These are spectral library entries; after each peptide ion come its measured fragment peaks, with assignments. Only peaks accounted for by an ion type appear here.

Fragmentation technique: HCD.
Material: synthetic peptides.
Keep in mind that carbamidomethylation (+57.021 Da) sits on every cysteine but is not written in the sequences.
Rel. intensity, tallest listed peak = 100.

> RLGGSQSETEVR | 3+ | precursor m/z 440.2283
157.109[2] = y1-H2O
158.093[4] = y1-NH3
175.119[24] = y1
189.087[7] = internal SE-CO
198.087[5] = internal SQ-H2O
199.071[10] = internal SE-H2O
203.102[3] = internal ET-CO
213.088[3] = internal ET-H2O
216.098[2] = internal SQ
217.082[8] = internal SE
227.132[5] = b5-H2O++
231.098[7] = internal ET
242.197[2] = a2
252.643[3] = y4++
257.161[8] = y2-NH3
270.193[7] = b2
274.187[61] = y2
291.161[6] = b6-H2O++
327.214[9] = b3
334.678[9] = b7-H2O++
343.683[3] = b7++
351.674[7] = y6-H2O++
356.241[7] = a4
384.235[45] = b4
399.198[2] = b8-H2O++
403.230[29] = y3
415.703[4] = y7-H2O++
443.273[22] = a5
453.257[36] = b5-H2O
471.268[59] = b5
486.267[3] = y4-H2O
487.254[4] = y4-NH3
504.278[100] = y4
571.332[17] = a6
581.316[2] = b6-H2O
582.302[3] = b6-NH3
599.326[39] = b6
615.310[20] = y5-H2O
633.320[34] = y5
658.364[7] = a7
668.347[15] = b7-H2O
686.359[12] = b7
702.341[14] = y6-H2O
720.352[55] = y6
787.407[3] = a8
798.371[3] = b8-NH3
815.399[4] = b8
831.385[4] = y7-NH3
ID confidence: very high, 99%

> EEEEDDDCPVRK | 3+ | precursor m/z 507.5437
102.055[42] = a1
129.102[38] = y1-H2O
130.086[12] = y1-NH3
133.043[21] = imm(C(cam))
147.112[24] = y1
169.134[25] = internal PV-CO
197.127[10] = internal PV
231.097[31] = a2
241.081[86] = b2-H2O
250.169[11] = y4++
259.092[19] = b2
303.215[14] = y2
330.187[53] = y5++
387.699[29] = y6++
445.214[40] = y7++
499.334[100] = y4
502.729[65] = y8++
558.242[45] = y9-H2O++
567.247[43] = y9++
622.762[60] = y10-H2O++
631.769[21] = y10++
659.364[37] = y5
774.397[21] = y6
889.419[12] = y7
1004.435[15] = y8
ID confidence: very high, 99%